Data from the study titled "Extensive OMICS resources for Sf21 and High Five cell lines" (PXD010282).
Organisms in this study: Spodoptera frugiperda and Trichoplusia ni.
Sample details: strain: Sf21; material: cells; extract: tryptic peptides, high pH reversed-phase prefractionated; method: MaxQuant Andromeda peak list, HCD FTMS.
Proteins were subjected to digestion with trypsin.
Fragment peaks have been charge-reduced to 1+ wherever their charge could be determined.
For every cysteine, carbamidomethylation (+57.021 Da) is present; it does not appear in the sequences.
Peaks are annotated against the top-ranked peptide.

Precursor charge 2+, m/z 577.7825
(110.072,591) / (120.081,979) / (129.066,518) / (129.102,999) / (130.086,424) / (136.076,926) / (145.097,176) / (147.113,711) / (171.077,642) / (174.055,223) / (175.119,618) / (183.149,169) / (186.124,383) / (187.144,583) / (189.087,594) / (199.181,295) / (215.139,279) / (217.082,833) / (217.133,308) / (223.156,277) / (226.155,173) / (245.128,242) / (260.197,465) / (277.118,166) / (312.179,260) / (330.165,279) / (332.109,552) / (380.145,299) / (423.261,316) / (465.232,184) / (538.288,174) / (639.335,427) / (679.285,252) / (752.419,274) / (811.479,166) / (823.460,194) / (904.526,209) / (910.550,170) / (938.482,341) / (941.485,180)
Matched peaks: y1+ 147.11, y2+ 260.20, y3+ 423.26, y4+ 538.29, y5+ 639.34, y6+ 752.42, y7+ 823.46, y8+ 938.48, b2+ 217.08, b3+ 332.11, y1-H2O+ 129.10, y1-NH3+ 130.09, a2+ 189.09, int(LTD) 330.17, int(TDY) 380.15, immonium Y 136.08
Best candidate: TDDALTDYLK
Match confidence: 0.99
Competing matches: none close
PTMs: none
Chemical formula: C50H79N11O20
Calculated monoisotopic mass: 1153.5503 Da
Precursor mass error: +0.1 ppm
Share of listed intensity explained: 49%
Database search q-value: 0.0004